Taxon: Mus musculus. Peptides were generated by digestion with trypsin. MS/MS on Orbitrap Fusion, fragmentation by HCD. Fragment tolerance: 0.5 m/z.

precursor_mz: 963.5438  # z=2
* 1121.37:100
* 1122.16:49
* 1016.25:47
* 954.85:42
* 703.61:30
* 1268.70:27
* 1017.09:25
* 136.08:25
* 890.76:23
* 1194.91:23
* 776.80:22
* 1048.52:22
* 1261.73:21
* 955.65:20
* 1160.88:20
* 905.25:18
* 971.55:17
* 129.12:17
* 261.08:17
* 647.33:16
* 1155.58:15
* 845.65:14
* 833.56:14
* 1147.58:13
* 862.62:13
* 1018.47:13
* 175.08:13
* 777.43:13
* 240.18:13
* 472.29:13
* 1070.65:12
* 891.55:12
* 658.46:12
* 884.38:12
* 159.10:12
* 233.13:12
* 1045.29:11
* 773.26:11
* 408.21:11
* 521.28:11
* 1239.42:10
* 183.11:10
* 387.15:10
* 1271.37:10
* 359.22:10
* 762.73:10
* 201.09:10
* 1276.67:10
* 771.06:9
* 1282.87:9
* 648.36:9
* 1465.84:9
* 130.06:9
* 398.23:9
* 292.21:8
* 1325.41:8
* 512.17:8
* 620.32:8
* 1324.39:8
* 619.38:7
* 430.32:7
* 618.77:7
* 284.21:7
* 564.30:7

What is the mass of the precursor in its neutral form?
1925.073 Da. Working: subtract the proton mass 1.00728 from the m/z, then multiply by 2.

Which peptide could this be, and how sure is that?
SILRDALSDLALHFLNK [confident, 99%]

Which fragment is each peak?
  261.08 y2
  521.28 y4
  658.46 y5
  1070.65 y9
  201.09 b2
  971.55 b9
  1155.58 b11
  1268.70 b12
  703.61 b13^2+
  833.56 b15^2+
  129.12 y1-H2O
  183.11 b2-H2O
  954.85 precursor-H2O^2+